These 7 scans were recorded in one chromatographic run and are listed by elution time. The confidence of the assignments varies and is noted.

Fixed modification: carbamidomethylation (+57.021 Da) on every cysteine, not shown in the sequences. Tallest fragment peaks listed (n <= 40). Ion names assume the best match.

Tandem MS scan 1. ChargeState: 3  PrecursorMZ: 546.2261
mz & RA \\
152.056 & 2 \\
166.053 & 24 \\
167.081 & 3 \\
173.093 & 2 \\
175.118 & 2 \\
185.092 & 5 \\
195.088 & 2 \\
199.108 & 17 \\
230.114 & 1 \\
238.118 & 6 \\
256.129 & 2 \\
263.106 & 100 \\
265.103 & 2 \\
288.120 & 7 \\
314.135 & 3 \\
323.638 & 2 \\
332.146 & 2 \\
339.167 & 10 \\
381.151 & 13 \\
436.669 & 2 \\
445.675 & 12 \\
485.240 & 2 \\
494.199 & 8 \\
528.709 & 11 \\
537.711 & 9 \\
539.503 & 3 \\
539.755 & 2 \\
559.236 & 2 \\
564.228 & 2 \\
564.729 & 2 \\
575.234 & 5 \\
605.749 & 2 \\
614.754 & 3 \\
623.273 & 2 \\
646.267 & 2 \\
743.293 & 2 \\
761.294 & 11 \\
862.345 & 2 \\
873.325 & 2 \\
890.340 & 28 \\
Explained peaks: none made
Suggested sequence: no reliable match
Observed mass: 1635.656 Da

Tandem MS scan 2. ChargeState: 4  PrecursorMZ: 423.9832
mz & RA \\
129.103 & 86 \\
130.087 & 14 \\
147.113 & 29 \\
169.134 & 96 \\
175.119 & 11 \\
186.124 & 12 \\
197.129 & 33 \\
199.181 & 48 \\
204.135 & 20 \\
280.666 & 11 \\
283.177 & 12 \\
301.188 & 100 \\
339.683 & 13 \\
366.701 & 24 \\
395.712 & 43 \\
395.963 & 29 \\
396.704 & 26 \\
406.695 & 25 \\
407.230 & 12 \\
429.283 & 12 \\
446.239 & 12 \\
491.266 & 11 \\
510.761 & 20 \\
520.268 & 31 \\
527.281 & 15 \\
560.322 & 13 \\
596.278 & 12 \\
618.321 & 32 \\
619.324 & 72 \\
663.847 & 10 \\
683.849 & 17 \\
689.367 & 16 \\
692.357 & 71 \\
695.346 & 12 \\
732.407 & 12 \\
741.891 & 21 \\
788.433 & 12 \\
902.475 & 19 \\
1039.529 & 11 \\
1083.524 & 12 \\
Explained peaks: none made
Suggested sequence: unidentified
Observed mass: 1691.904 Da

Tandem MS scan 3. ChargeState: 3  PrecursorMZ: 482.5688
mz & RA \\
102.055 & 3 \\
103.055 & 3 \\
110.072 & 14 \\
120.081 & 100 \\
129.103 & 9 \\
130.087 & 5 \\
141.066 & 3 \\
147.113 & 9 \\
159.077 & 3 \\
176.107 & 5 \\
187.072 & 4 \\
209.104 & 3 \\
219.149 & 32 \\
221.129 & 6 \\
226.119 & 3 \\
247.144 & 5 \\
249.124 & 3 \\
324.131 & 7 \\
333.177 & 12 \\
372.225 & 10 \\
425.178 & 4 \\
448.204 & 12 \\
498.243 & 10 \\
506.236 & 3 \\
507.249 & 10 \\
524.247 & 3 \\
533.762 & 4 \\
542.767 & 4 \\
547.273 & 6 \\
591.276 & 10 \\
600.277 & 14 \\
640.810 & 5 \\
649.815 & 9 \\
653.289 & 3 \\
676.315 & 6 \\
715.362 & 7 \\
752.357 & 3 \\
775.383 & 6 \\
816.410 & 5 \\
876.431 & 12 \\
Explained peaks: none made
Suggested sequence: no peptide assigned
Observed mass: 1444.685 Da

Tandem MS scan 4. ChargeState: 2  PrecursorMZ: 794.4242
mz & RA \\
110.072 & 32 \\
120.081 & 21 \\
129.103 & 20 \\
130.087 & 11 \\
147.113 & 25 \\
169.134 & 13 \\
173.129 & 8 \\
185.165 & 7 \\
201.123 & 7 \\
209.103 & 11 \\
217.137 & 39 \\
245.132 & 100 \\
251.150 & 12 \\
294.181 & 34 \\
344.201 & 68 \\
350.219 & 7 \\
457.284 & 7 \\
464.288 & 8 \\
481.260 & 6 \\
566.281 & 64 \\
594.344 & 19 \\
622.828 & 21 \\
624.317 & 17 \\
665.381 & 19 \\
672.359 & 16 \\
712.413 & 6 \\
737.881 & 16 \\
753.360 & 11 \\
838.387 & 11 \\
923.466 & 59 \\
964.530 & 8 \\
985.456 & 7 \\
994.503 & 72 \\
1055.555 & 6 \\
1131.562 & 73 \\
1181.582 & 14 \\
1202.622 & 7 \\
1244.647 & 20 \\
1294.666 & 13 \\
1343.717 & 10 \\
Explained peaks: none made
Suggested sequence: no confident match
Observed mass: 1586.834 Da

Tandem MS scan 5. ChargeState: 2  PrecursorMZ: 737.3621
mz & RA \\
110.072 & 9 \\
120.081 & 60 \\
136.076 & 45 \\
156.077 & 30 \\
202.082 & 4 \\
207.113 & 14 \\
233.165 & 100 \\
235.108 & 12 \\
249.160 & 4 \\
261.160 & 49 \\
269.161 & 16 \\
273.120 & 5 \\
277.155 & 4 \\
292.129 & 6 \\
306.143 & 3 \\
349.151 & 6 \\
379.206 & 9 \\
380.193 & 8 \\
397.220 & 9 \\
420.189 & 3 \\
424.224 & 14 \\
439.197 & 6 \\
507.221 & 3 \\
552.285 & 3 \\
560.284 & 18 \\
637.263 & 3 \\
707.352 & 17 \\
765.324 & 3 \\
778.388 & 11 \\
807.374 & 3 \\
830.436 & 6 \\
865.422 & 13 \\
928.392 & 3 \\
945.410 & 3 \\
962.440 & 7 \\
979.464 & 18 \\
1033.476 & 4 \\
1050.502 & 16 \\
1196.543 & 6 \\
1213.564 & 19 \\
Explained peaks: none made
Suggested sequence: none found
Observed mass: 1472.710 Da

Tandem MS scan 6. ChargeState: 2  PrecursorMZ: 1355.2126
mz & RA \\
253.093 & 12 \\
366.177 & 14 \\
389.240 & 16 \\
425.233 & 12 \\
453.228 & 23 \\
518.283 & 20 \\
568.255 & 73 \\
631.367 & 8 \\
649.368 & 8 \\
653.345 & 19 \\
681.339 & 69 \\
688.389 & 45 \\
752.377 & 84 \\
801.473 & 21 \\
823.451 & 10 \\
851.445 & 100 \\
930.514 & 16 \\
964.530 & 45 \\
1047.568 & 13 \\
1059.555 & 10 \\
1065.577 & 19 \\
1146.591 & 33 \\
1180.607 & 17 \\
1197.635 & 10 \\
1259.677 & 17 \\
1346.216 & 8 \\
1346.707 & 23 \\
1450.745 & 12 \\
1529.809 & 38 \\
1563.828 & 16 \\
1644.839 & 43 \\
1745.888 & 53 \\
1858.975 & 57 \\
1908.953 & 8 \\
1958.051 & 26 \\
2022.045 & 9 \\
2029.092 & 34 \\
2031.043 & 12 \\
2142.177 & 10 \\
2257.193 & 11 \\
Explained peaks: none made
Suggested sequence: unassigned
Observed mass: 2708.411 Da

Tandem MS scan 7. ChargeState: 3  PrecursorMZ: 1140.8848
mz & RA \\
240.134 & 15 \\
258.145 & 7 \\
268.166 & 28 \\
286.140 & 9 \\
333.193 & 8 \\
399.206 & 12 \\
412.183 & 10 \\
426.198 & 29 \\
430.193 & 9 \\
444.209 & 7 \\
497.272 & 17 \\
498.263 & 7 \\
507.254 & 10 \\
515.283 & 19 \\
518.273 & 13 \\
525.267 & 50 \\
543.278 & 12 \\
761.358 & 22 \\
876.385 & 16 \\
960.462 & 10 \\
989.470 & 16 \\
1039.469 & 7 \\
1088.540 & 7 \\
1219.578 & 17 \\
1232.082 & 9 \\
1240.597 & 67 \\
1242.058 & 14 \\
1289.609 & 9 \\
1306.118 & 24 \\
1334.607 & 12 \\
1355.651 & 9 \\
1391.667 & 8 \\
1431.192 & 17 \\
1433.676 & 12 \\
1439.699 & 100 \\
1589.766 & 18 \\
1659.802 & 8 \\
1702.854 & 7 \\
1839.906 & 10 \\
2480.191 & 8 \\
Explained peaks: none made
Suggested sequence: no reliable match
Observed mass: 3419.633 Da

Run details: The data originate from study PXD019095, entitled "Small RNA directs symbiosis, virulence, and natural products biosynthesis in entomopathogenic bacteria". Species sampled: Photorhabdus laumondii. The study examines how the Hfq-dependent small RNA ArcZ controls specialized metabolite production in entomopathogenic bacteria by base-pairing with the mRNA of the repressor HexA. Label-free proteomics of bacterial cell pellets was used alongside transcriptomics to describe the regulon. Proteolysis: trypsin. MS used: Q Exactive.